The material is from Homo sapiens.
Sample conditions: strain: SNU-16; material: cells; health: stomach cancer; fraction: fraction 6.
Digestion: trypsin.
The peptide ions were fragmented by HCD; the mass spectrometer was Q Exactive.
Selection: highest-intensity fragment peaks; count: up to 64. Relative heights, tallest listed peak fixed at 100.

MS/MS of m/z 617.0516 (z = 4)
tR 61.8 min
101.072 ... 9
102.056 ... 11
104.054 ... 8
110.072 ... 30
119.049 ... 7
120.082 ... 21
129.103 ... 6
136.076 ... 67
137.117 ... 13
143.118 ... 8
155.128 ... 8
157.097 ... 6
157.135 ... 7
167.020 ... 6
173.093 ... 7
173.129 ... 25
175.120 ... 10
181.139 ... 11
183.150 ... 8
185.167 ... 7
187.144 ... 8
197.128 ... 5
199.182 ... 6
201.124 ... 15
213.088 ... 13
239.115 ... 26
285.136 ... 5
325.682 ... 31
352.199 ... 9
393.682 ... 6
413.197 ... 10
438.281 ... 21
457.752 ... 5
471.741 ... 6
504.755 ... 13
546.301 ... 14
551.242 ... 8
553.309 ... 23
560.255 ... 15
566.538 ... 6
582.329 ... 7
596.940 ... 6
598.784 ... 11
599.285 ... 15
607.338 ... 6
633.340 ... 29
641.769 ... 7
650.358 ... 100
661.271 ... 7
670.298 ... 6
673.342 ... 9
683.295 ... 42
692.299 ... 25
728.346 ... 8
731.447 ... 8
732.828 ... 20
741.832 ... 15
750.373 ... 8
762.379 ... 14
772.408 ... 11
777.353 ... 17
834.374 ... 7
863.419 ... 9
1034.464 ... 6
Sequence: THIQDNHDGTYTVAYVPDVTGR[Label:13C(6)]
Confidence: very strong, 99%
Backbone bonds with an ion: 10 of 21
Protein match: Filamin-A (FLNA, P21333)
Observed mass: 2464.177 Da
Identified fragments:
* 101.072 = immonium Q
* 110.072 = immonium H
* 136.076 = immonium Y
* 173.129 = int. TV-CO
* 181.139 = y1
* 197.128 = int. VP
* 201.124 = int. TV
* 213.088 = int. PD
* 239.115 = b2
* 325.682 = y6(2+)
* 352.199 = b3
* 438.281 = y4
* 551.242 = b10-H2O(2+)
* 553.309 = y5
* 633.340 = y6-NH3
* 641.769 = b11(2+)
* 650.358 = y6
* 683.295 = b12-H2O(2+)
* 692.299 = b12(2+)
* 732.828 = b13-H2O(2+)
* 741.832 = b13(2+)
* 777.353 = b14(2+)